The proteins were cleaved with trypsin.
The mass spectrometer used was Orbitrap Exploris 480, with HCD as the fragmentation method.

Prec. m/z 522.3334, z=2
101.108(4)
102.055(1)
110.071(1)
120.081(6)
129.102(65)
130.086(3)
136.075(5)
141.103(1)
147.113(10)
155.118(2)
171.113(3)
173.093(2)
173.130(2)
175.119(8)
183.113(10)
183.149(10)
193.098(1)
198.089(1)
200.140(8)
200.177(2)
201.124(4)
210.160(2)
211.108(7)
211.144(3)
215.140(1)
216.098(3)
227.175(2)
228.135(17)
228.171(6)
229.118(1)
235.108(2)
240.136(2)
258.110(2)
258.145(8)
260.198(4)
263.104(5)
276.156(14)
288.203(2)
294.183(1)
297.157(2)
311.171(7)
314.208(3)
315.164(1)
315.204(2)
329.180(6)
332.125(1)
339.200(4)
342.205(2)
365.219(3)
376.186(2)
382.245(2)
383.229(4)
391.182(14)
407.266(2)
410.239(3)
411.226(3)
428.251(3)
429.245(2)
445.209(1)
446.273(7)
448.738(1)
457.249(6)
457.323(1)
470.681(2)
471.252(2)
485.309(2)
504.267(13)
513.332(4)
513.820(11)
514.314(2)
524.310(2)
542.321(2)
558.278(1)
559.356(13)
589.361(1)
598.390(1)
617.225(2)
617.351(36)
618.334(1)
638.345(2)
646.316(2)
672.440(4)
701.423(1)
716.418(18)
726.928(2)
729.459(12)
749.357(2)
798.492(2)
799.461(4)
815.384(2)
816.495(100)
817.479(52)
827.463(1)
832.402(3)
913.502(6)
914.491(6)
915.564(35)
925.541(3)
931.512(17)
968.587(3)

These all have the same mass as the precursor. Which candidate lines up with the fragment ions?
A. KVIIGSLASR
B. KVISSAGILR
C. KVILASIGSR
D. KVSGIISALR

Best fit: D

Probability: 99%
Fragment ions:
175.119: y(1)
288.203: y(2)
446.273: y(4)
559.356: y(5)
672.440: y(6)
729.459: y(7)
816.495: y(8)
915.564: y(9)
228.171: b(2)
315.204: b(3)
485.309: b(5)
598.390: b(6)
429.245: y(4)-NH3
799.461: y(8)-NH3
210.160: b(2)-H2O
211.144: b(2)-NH3
101.108: a(1)
200.177: a(2)
513.332: precursor-H2O++
513.820: precursor-NH3++
240.136: internal SGI-H2O
258.145: internal SGI
314.208: internal IIS